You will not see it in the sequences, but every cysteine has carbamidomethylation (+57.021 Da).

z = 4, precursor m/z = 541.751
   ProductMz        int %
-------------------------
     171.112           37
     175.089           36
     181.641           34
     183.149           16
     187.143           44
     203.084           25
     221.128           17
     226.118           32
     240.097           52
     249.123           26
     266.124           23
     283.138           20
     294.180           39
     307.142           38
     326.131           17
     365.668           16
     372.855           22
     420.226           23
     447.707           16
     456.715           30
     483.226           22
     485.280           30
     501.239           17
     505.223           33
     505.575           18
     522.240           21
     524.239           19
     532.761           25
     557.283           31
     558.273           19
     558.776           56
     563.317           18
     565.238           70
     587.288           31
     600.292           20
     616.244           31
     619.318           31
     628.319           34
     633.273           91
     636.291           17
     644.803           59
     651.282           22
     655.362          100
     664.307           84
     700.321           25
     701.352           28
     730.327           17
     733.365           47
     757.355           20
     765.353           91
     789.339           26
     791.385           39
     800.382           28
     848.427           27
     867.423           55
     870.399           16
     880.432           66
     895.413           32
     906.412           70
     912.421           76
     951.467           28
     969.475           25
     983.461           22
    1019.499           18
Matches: {"EQQHQPQN[Deamidated]GPLDYAHICK": "confident"}
Formula: C92H138N28O31S | Monoisotopic mass: 2162.9804 Da | From protein: Uncharacterized protein YBR126W-A (YBR126W-A, Q8TGU7) | Species: Saccharomyces cerevisiae | Observed mass: 2162.975 Da | Order taken from the database: E1-Q2, Q3-Q5, P6-Q7, C17-K18
Assignments:
307.14	y2
420.23	y3
557.28	y4
628.32	y5
791.39	y6
906.41	y7
1019.50	y8
558.78	y9++
372.86	y9+++
587.29	y10++
644.80	y11++
757.36	y13++
636.29	y16+++
651.28	b5
501.24	y8-H2O++
700.32	y12-NH3++
240.10	b2-H2O
633.27	b5-H2O
730.33	b6-H2O
365.67	b6-H2O++
522.24	internal QQHQ

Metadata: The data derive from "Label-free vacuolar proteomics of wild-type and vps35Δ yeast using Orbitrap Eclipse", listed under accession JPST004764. Species of origin: Saccharomyces cerevisiae. Recorded for this sample: strain: BY4741; material: isolated vacuoles; genotype: vps35 deletion; time: stationary phase. Proteolysis: trypsin. Instrument used: Orbitrap Eclipse. Fragmentation used: HCD.